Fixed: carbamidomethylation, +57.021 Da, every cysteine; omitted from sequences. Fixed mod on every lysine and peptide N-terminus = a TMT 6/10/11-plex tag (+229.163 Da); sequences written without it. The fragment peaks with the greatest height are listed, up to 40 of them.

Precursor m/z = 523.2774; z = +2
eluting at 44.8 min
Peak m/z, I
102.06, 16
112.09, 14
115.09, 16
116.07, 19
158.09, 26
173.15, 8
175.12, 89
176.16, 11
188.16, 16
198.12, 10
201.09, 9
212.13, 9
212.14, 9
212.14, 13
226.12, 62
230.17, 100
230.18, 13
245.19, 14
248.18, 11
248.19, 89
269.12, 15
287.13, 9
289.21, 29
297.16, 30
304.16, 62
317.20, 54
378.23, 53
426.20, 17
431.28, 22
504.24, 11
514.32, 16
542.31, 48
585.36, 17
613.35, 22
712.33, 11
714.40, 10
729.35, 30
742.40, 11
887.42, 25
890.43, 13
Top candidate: SPQAEER
Assignment confidence: secure
Alternatives: none in contention
Modified residues: only the fixed ones | Share of listed intensity explained: 59% | Protein: DnaJ protein homolog 1 (DnaJ-1, Q24133) | Protein positions: 38-44 | Measured neutral mass: 1044.540 Da | Order not fixed by the main ion series: P2-Q3
Annotated peaks: 175.12 y1 | 304.16 y2 | 504.24 y4 | 729.35 y6 | 317.20 b1 | 542.31 b3 | 613.35 b4 | 742.40 b5 | 158.09 y1-NH3 | 287.13 y2-NH3 | 712.33 y6-NH3 | 289.21 a1 | 514.32 a3 | 585.36 a4 | 714.40 a5 | 297.16 internal-PQA | 426.20 internal-PQAE | 102.06 imm E | 112.09 imm R-NH3 | 230.17 whole tag

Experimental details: The sample comes from Drosophila melanogaster. Sample conditions: material: whole embryos; time: 3-5 h after egg laying (post-MZT); extract: iPOND streptavidin pull-down of EdU-labelled nascent chromatin; multiplexed conditions: EdU pulse and thymidine chase replicates. Proteins were digested with trypsin. Acquired with HCD fragmentation.